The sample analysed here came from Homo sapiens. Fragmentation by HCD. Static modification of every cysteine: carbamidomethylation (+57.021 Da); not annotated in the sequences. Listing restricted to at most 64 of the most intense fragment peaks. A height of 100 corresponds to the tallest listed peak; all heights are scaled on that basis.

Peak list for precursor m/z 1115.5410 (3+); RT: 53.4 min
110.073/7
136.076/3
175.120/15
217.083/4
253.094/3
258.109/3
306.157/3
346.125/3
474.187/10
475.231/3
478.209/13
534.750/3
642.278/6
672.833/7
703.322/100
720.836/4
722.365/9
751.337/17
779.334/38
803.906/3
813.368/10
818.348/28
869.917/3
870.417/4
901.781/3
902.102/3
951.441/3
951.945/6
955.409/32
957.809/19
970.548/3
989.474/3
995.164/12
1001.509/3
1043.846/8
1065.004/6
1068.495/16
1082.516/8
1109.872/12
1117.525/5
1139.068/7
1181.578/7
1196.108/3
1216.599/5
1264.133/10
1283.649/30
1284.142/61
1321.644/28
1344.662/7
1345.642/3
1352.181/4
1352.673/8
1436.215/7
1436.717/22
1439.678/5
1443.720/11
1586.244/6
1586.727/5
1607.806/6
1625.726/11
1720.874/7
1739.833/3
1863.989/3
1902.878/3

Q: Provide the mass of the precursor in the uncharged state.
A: It comes to 3343.601 Da, via (m/z − 1.00728) × 3.

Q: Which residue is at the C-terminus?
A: Arginine (R).

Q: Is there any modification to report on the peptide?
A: None to report.

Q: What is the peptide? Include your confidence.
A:
1. SEEQPAHPLQVGAVYLGEEELLHDPMGQDR, confident

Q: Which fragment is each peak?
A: 110.073: immonium H, 136.076: immonium Y, 175.120: y1, 217.083: b2, 253.094: internal HD, 258.109: internal EQ, 306.157: internal PAH, 346.125: b3, 474.187: b4, 475.231: y4, 478.209: y8^2+, 534.750: y9^2+, 642.278: b6, 672.833: b13^2+, 703.322: y6, 722.365: b14^2+, 751.337: a7, 779.334: b7, 803.906: b15^2+, 813.368: y14^2+, 818.348: y7, 869.917: y15^2+, 870.417: y15^2+ isotope, 951.441: y16^2+, 951.945: y16^2+ isotope, 955.409: y8, 989.474: b9, 1065.004: y19^2+, 1068.495: y9, 1082.516: b20^2+, 1109.872: parent-NH3^3+, 1117.525: b10, 1139.068: b21^2+, 1181.578: y10, 1216.599: b11, 1264.133: b23^2+, 1283.649: y23^2+, 1284.142: y23^2+ isotope, 1321.644: b24^2+, 1344.662: b13, 1352.181: y24^2+, 1352.673: y24^2+ isotope, 1436.215: y26^2+, 1436.717: y26^2+ isotope, 1439.678: y12, 1443.720: b14, 1625.726: y14